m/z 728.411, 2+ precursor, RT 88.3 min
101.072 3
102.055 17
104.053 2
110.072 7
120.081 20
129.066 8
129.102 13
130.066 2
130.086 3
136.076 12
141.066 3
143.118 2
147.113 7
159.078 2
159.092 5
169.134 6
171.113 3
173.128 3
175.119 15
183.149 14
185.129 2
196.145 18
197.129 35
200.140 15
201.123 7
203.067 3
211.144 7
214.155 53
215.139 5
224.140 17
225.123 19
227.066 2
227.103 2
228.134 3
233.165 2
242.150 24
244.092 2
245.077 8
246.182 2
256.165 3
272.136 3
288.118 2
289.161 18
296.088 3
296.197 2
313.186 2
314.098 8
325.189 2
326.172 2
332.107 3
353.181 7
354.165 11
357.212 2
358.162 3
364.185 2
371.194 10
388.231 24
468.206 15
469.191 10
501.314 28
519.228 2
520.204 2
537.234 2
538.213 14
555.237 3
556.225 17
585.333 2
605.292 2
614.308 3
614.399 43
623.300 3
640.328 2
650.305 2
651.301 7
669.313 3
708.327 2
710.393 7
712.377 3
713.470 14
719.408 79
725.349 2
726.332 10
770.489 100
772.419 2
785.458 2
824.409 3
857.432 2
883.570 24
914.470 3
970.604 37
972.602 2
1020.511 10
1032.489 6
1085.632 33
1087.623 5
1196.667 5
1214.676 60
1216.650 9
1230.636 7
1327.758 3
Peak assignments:
a1	101.072
imm E	102.055
internal LG-CO	143.118
internal LG	171.113
internal SL-CO	173.128
y1	175.119
internal SL	201.123
internal DS	203.067
a2	214.155
b2-H2O	224.140
b2-NH3	225.123
internal ED-H2O	227.066
b2	242.150
internal ED	245.077
y2-NH3	272.136
y2	289.161
internal EDS-H2O	314.098
internal EDS	332.107
b3-H2O	353.181
b3-NH3	354.165
internal SLGV	357.212
internal LED	358.162
b3	371.194
y3	388.231
b4-H2O	468.206
b4-NH3	469.191
y4	501.314
b5-H2O	555.237
b5-NH3	556.225
y5	614.399
b6-NH3	669.313
y6	713.470
parent-H2O++	719.408
b7-H2O	725.349
b7-NH3	726.332
y7	770.489
b8-H2O	824.409
y8	883.570
y9	970.604
y10	1085.632
y11-H2O	1196.667
y11	1214.676
y12	1327.758
Sequence: QLEDSLGVLLVNR
Certainty: 99%
Elemental formula: C63H110N18O21; Theoretical neutral mass: 1454.8093 Da; Bond coverage: 12 of 12; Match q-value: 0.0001; Neutral mass: 1454.807 Da

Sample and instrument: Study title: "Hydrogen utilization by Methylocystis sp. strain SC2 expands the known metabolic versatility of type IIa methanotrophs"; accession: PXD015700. Biological source: Methylocystis hydrogenophila. The sample: strain: SC2; material: cells. Proteins were digested with trypsin. Data acquired on Q Exactive.